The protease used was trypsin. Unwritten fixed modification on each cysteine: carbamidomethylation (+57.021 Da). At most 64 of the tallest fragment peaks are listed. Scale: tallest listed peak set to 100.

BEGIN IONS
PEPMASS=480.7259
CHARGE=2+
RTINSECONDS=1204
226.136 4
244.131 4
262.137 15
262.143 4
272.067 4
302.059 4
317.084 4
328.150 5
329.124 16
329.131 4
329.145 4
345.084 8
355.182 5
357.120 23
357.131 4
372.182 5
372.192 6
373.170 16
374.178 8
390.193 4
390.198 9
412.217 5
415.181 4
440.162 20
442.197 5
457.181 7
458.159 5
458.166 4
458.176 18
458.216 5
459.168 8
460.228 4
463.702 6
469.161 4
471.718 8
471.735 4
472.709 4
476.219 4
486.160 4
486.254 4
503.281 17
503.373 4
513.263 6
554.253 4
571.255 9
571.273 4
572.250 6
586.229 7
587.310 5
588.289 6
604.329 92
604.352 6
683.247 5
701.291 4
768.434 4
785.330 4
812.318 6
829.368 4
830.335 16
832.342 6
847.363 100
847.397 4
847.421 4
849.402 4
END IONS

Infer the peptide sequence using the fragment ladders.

Precursor neutral mass is 959.437 Da (m/z 480.7259, charge state 2+).

Take water plus a proton (19.018) as the start and read the y series from the C-terminus:
y2 262.137: +243.119 = a gap that fits D + K, or G + W, or R + S (order open)
y3 390.198: +128.061 = Q
y4 503.281: +113.083 = L/I
y5 604.329: +101.048 = T
y6 847.363: +243.034 = Y(+79.97)
Beyond the last y ion, up to the whole peptide (MH+): 113.08 = L/I

b series | from N-terminus | start H+ (1.007):
b? 357.120: +356.113 = a stretch that the mass alone does not identify
b? 458.166: +101.046 = T
b? 571.255: +113.089 = L/I
Last b ion to MH+ minus water: 371.18 = a stretch that the mass alone does not identify

From these steps alone: LY[Phospho]TLQ[243.119]. Mass does not tell L from I, so L stands for either.

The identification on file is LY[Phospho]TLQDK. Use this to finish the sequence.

243.119 Da is DK, whose residues add up to 243.122.
Whole peptide: calculated 959.437 Da, measured 959.437.

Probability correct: 99%
Matched peaks: y6+ = 847.363; y5+ = 604.329; b2+ = 357.120; b3-H2O+ = 440.162; y4+ = 503.281; a2+ = 329.124; y3-NH3+ = 373.170; y6-NH3+ = 830.335; y2+ = 262.137; b4+ = 571.255; y3+ = 390.198; internal-Y[Phospho]T = 345.084; p-H2O++ = 471.718; internal-Y[Phospho]TLQ = 586.229; y3-H2O+ = 372.192; y5-NH3+ = 587.310; y6-H2O++ = 415.181; b3+ = 458.166; y4-NH3+ = 486.254; y2-H2O+ = 244.131